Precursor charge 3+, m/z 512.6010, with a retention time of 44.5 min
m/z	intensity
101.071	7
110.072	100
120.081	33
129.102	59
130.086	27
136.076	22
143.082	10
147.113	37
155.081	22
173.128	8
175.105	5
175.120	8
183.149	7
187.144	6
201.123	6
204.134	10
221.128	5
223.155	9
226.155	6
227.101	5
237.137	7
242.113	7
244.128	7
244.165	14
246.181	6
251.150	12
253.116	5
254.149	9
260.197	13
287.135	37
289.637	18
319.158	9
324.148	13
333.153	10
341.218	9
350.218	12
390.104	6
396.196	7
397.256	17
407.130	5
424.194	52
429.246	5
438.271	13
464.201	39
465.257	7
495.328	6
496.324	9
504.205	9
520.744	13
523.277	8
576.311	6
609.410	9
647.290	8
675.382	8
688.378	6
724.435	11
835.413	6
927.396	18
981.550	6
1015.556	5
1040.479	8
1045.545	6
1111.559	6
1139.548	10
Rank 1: unidentified

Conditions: Species sampled: Drosophila melanogaster. Protease: trypsin. Mass spectrometer: Q Exactive. Fragmentation method: HCD.